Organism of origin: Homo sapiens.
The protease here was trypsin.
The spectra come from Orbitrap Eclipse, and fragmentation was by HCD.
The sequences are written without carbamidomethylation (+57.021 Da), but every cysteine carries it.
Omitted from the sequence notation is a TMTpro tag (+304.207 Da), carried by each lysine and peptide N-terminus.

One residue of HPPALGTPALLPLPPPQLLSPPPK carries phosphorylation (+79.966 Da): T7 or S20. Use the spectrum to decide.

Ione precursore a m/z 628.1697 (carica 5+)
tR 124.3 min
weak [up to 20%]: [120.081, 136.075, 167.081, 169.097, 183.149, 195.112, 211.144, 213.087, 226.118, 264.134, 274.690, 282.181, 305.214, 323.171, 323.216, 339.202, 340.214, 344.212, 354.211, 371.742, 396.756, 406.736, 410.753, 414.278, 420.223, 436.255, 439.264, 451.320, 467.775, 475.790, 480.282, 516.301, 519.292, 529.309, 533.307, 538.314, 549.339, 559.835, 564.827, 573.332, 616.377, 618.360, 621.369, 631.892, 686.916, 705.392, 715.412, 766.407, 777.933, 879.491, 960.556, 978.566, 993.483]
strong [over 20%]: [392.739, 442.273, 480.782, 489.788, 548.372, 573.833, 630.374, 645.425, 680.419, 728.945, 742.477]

The residue carrying it is S20: HPPALGTPALLPLPPPQLLS(+79.97)PPPK. Agreement with b7++ at 489.788, b9++ at 573.833 and b10++ at 630.374 is found for S20 but not for T7.

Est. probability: 99%
Peaks accounted for: 573.83 [b9++], 480.78 [b7-H2O++], 630.37 [b10++], 548.37 [y2], 728.95 [y11-H3PO4++], 442.27 [b1], 489.79 [b7++], 645.43 [y3], 680.42 [y10-H3PO4++], 742.48 [y4], 323.22 [y3++], 371.74 [y4++], 354.21 [b4++], 451.32 [y1], 686.92 [b11++], 183.15 [int(LP-CO)], 439.26 [b6++], 410.75 [b5++], 564.83 [b9-H2O++], 529.31 [b8-H2O++], 549.34 [int(PPQLL)], 631.89 [y9-H3PO4++], 436.26 [int(PPQL)], 420.22 [int(PPPQ)], 538.31 [b8++], 274.69 [y2++], 169.10 [int(PA)], 533.31 [int(PPPQL)], 978.57 [b7], 226.12 [int(PQ)], 211.14 [int(LP)], 960.56 [b7-H2O], 282.18 [int(PAL)], 323.17 [int(PPQ)], 414.28 [a1], 777.93 [y11++], 195.11 [int(PP)], 339.20 [int(PQL)], 305.21 [intact tag], 621.37 [b10-H2O++]